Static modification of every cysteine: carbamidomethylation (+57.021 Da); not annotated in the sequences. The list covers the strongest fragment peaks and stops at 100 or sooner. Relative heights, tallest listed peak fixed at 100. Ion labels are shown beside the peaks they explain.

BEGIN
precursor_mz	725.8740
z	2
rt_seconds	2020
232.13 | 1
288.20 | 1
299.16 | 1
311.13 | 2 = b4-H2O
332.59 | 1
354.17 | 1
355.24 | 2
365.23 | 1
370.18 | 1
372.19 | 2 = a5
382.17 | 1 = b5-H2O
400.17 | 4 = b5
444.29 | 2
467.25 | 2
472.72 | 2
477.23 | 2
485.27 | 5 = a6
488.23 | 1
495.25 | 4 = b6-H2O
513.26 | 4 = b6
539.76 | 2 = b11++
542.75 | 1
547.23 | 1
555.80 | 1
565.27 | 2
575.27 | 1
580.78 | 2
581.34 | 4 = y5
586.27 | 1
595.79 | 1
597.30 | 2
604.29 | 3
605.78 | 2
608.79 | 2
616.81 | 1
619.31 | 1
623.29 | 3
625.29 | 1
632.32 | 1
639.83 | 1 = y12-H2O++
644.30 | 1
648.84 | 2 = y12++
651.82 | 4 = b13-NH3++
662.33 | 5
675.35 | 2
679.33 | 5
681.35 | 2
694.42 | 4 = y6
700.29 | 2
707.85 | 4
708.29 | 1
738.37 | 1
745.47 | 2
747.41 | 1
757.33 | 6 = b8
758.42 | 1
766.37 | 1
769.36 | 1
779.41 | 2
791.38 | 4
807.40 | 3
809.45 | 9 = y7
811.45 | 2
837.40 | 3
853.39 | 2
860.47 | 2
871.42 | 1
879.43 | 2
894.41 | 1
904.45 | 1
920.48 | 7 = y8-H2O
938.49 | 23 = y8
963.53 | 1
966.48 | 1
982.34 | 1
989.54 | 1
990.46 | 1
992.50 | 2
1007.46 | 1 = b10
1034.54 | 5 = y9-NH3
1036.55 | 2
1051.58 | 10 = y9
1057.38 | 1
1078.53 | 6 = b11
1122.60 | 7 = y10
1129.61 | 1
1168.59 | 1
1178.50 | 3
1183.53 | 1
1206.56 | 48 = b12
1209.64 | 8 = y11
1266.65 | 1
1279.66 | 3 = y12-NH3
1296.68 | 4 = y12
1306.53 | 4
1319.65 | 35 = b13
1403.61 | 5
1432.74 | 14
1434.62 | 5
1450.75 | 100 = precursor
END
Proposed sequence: GPSSALEDLHAQIL
How sure: 0.99
Mods: none | Calculated mass: 1449.7464 Da | Precursor mass error: -8.9 ppm | Matched intensity: 68% | Source protein: K Homology domain-containing protein (PDIGIT_LOCUS5230, A0A9W4XKT4) | Protein positions: 704-717 | Organism: Periconia digitata | Neutral mass: 1449.733 Da | Residues whose order the peaks leave open: G1-P2

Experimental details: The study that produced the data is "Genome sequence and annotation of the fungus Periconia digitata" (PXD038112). Derived from Periconia digitata. The sample: strain: Y3 (CNCM I-4278); material: mycelium. The digest was prepared with trypsin. Instrument of acquisition: timsTOF Pro.